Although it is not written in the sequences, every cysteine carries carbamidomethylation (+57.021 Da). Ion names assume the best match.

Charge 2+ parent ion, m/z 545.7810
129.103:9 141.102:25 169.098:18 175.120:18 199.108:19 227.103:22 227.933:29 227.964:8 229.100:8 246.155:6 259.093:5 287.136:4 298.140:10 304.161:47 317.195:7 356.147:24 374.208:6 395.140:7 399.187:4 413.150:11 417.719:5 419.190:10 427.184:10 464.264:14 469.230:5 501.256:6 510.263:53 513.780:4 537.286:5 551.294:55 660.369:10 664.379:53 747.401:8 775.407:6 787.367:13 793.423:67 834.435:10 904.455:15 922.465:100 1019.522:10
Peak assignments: 922.465 [y(8)], 793.423 [y(7)], 551.294 [y(5)], 664.379 [y(6)], 510.263 [y(9) 2+], 141.102 [a(2)], 356.147 [internal PEE], 227.103 [internal PE], 199.108 [internal PE-CO], 175.120 [y(1)], 169.098 [b(2)], 904.455 [y(8)-H2O], 464.264 [y(4)], 298.140 [b(3)], 427.184 [b(4)], 1019.522 [y(9)], 317.195 [y(3)], 775.407 [y(7)-H2O], 501.256 [y(9)-H2O 2+], 246.155 [y(2)], 259.093 [internal EE], 469.230 [internal PEEL], 399.187 [a(4)]
Call: APEELSFAAR [very high, 99%]
Mods: none; Elemental formula: C48H75N13O16; Theoretical neutral mass: 1089.5455 Da; Error: +1.8 ppm; Matched intensity: 74%; Bonds covered: 9 of 9; Order taken from the database: none

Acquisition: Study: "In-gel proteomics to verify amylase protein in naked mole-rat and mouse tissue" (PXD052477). The study covers Mus musculus and Heterocephalus glaber. Conditions of this sample: extract: in-gel tryptic digest. The protease here was trypsin. The instrument was Orbitrap Exploris 480, and the fragmentation method was HCD.